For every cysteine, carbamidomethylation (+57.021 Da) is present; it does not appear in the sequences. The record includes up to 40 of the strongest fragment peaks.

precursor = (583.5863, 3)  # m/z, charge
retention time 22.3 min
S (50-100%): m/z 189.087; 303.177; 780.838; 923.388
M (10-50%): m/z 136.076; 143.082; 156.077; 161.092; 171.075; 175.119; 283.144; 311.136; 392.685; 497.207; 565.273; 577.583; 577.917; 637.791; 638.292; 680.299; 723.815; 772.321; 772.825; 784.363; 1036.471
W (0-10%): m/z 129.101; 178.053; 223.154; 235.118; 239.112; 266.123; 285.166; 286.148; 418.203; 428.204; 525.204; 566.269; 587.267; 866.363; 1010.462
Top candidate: STNGDTHLGGEDFDQR (confidence 99%)
Mods: none
Bonds covered: 12 of 15
Protein match: Luminal-binding protein 2 (bip2, Q8T869)
Organism: Dictyostelium discoideum
Measured neutral mass: 1747.737 Da
Marked peaks: a2 at 161.09, b2-H2O at 171.08, y1 at 175.12, b2 at 189.09, int. TH at 239.11, y4++ at 283.14, y2-H2O at 285.17, y2-NH3 at 286.15, y2 at 303.18, y3 at 418.20, y4 at 565.27, precursor-H2O+++ at 577.58, precursor-NH3+++ at 577.92, y10++ at 587.27, y11++ at 637.79, y5 at 680.30, y13++ at 723.82, y14-NH3++ at 772.32, y14-NH3++ isotope at 772.83, y14++ at 780.84, y7 at 866.36, y8 at 923.39, y9 at 1036.47

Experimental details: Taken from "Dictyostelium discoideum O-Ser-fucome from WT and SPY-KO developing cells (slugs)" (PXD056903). This sample is of Dictyostelium discoideum origin. Sample conditions: strain: AX3; genotype: wild type; treatment: immunoprecipitation with anti-O-Ser-fucose antibody; extract: anti-FOS immunoprecipitate. The enzyme used for digestion was trypsin. Precursors were fragmented using HCD; instrument: Q Exactive Plus.